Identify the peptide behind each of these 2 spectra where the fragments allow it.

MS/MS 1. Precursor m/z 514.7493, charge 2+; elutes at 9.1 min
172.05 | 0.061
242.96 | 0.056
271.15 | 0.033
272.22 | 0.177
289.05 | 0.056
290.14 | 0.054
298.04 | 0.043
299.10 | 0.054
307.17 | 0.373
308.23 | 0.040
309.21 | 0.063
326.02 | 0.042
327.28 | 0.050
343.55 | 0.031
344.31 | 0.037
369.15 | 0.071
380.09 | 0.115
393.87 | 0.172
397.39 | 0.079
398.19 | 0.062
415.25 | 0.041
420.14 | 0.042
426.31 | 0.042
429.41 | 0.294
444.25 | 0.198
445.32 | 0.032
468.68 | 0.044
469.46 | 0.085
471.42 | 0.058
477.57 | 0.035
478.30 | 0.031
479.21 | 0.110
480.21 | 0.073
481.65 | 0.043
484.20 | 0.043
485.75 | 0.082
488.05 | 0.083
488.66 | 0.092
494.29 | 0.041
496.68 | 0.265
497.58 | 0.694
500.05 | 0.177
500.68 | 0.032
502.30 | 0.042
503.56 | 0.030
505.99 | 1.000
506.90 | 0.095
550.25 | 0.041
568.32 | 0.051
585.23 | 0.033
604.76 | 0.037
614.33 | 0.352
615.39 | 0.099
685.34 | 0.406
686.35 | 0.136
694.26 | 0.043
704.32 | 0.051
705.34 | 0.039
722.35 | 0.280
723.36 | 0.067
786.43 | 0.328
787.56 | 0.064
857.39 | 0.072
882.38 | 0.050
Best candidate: GNATAVAHC(cam)K [99%]
PTMs: carbamidomethylation on C9 | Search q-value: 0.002 | Organism: Schizosaccharomyces pombe | Order taken from the database: G1-N2, V6-A7
Peak labels:
172.05 | 0.061 (b2)
242.96 | 0.056 (n/a)
271.15 | 0.033 (n/a)
272.22 | 0.177 (n/a)
289.05 | 0.056 (n/a)
290.14 | 0.054 (n/a)
298.04 | 0.043 (n/a)
299.10 | 0.054 (n/a)
307.17 | 0.373 (y2)
308.23 | 0.040 (n/a)
309.21 | 0.063 (n/a)
326.02 | 0.042 (n/a)
327.28 | 0.050 (b4-NH3)
343.55 | 0.031 (n/a)
344.31 | 0.037 (b4)
369.15 | 0.071 (n/a)
380.09 | 0.115 (n/a)
393.87 | 0.172 (y7(2+))
397.39 | 0.079 (n/a)
398.19 | 0.062 (n/a)
415.25 | 0.041 (b5)
420.14 | 0.042 (n/a)
426.31 | 0.042 (n/a)
429.41 | 0.294 (y8(2+))
444.25 | 0.198 (y3)
445.32 | 0.032 (y3 M+1)
468.68 | 0.044 (n/a)
469.46 | 0.085 (n/a)
471.42 | 0.058 (n/a)
477.57 | 0.035 (n/a)
478.30 | 0.031 (n/a)
479.21 | 0.110 (n/a)
480.21 | 0.073 (n/a)
481.65 | 0.043 (n/a)
484.20 | 0.043 (n/a)
485.75 | 0.082 (n/a)
488.05 | 0.083 (n/a)
488.66 | 0.092 (n/a)
494.29 | 0.041 (n/a)
496.68 | 0.265 (n/a)
497.58 | 0.694 (n/a)
500.05 | 0.177 (n/a)
500.68 | 0.032 (n/a)
502.30 | 0.042 (n/a)
503.56 | 0.030 (n/a)
505.99 | 1.000 (prec-H2O(2+))
506.90 | 0.095 (n/a)
550.25 | 0.041 (n/a)
568.32 | 0.051 (b7-NH3)
585.23 | 0.033 (b7)
604.76 | 0.037 (n/a)
614.33 | 0.352 (y5)
615.39 | 0.099 (y5 M+1)
685.34 | 0.406 (y6)
686.35 | 0.136 (y6 M+1)
694.26 | 0.043 (n/a)
704.32 | 0.051 (b8-H2O)
705.34 | 0.039 (n/a)
722.35 | 0.280 (b8)
723.36 | 0.067 (b8 M+1)
786.43 | 0.328 (y7)
787.56 | 0.064 (y7 M+1)
857.39 | 0.072 (y8)
882.38 | 0.050 (b9)

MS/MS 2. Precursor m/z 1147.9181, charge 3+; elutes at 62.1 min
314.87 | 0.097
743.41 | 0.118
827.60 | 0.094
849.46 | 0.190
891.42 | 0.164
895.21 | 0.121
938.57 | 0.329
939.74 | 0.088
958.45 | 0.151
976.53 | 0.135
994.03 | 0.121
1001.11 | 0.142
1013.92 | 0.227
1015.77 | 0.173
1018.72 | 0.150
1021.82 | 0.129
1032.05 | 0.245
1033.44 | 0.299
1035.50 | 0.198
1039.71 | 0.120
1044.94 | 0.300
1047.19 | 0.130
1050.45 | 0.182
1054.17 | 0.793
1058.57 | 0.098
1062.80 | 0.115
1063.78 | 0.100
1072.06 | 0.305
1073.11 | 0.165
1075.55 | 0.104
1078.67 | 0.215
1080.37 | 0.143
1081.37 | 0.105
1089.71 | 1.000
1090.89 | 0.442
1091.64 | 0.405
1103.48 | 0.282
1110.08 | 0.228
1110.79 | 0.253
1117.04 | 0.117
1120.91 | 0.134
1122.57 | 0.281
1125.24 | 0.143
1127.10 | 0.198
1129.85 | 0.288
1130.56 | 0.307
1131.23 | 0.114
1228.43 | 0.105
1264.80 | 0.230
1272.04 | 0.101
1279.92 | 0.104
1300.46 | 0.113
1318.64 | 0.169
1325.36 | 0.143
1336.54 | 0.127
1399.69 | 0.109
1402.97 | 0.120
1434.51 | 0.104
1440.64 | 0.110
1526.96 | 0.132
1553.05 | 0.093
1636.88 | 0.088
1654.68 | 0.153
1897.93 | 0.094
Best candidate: YGSSAGNVGDEGGIAPDLQTPQEALDLIVEAINK [60%]; alternatively other [40%]
Peak labels:
314.87 | 0.097 (n/a)
743.41 | 0.118 (n/a)
827.60 | 0.094 (y15(2+))
849.46 | 0.190 (n/a)
891.42 | 0.164 (b10-NH3 or y16(2+))
895.21 | 0.121 (b19(2+))
938.57 | 0.329 (n/a)
939.74 | 0.088 (n/a)
958.45 | 0.151 (n/a)
976.53 | 0.135 (n/a)
994.03 | 0.121 (b21(2+))
1001.11 | 0.142 (n/a)
1013.92 | 0.227 (n/a)
1015.77 | 0.173 (n/a)
1018.72 | 0.150 (n/a)
1021.82 | 0.129 (n/a)
1032.05 | 0.245 (n/a)
1033.44 | 0.299 (n/a)
1035.50 | 0.198 (n/a)
1039.71 | 0.120 (n/a)
1044.94 | 0.300 (n/a)
1047.19 | 0.130 (n/a)
1050.45 | 0.182 (n/a)
1054.17 | 0.793 (y19(2+))
1058.57 | 0.098 (n/a)
1062.80 | 0.115 (n/a)
1063.78 | 0.100 (n/a)
1072.06 | 0.305 (n/a)
1073.11 | 0.165 (n/a)
1075.55 | 0.104 (n/a)
1078.67 | 0.215 (n/a)
1080.37 | 0.143 (n/a)
1081.37 | 0.105 (n/a)
1089.71 | 1.000 (y20(2+))
1090.89 | 0.442 (n/a)
1091.64 | 0.405 (n/a)
1103.48 | 0.282 (n/a)
1110.08 | 0.228 (n/a)
1110.79 | 0.253 (n/a)
1117.04 | 0.117 (n/a)
1120.91 | 0.134 (n/a)
1122.57 | 0.281 (b23(2+))
1125.24 | 0.143 (n/a)
1127.10 | 0.198 (n/a)
1129.85 | 0.288 (n/a)
1130.56 | 0.307 (n/a)
1131.23 | 0.114 (n/a)
1228.43 | 0.105 (n/a)
1264.80 | 0.230 (n/a)
1272.04 | 0.101 (b26(2+))
1279.92 | 0.104 (n/a)
1300.46 | 0.113 (n/a)
1318.64 | 0.169 (b15-NH3)
1325.36 | 0.143 (y25(2+))
1336.54 | 0.127 (n/a)
1399.69 | 0.109 (n/a)
1402.97 | 0.120 (n/a)
1434.51 | 0.104 (n/a)
1440.64 | 0.110 (n/a)
1526.96 | 0.132 (n/a)
1553.05 | 0.093 (y14)
1636.88 | 0.088 (y15-NH3)
1654.68 | 0.153 (n/a)
1897.93 | 0.094 (n/a)

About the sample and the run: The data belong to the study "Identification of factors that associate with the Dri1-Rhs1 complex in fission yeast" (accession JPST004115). The sample was obtained from Schizosaccharomyces pombe. The study identifies fission yeast proteins that co-purify with the Dri1-Rhs1 complex, linked to ribosome biogenesis. Affinity purifications of the complex are compared with mock purifications in four replicates each, analysed by LC-MS. Experimental condition: treatment: mock pull-down. Proteolysis: trypsin. Instrument used: LTQ Orbitrap. Fragment masses are of low resolution, good to about 0.5 m/z.